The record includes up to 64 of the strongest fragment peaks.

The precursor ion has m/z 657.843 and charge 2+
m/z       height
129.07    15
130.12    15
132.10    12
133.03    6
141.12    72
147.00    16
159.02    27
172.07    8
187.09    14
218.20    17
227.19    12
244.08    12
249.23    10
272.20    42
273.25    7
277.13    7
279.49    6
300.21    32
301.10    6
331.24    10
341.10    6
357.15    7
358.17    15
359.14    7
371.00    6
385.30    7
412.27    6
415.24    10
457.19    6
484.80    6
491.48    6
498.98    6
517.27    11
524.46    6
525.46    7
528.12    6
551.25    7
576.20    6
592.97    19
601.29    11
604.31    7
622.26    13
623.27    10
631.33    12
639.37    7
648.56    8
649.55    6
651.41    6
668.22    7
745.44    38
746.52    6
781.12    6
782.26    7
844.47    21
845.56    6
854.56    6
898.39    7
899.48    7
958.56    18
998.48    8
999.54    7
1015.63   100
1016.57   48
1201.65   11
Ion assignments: y1-H2O (129.07) | y1-NH3 (130.12) | y1 (147.00) | immonium W (159.02) | y2 (218.20) | a2 (272.20) | b2 (300.21) | y3 (331.24) | b3 (357.15) | y5 (517.27) | y11++ (601.29) | y6 (631.33) | y7 (745.44) | y7 isotope (746.52) | y8 (844.47) | y8 isotope (845.56) | y9 (958.56) | y10-NH3 (998.48) | y10-NH3 isotope (999.54) | y10 (1015.63) | y10 isotope (1016.57) | y11 (1201.65)
Peptide call: IWGNVNNGEIAK 99%
Modified residues: none
Matched intensity: 55%
Backbone bonds with an ion: 10 of 11
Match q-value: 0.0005
Residues whose order the peaks leave open: G8-E9

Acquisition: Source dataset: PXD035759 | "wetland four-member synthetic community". Recorded for this sample: organism: Ruminiclostridium cellulolyticum + Desulfovibrio vulgaris + Methanospirillum hungatei + Methanosaeta concilii; strain: H10 + Hildenborough + JF-1 + GP6; material: cells (quad-culture cell pellet); medium: modified VM medium with 10 g/L cellulose. The proteins were cleaved with trypsin. For these measurements the instrument was LTQ Orbitrap Elite and fragmentation was done by HCD. Fragments were measured at unit resolution, so match them within 0.5 m/z.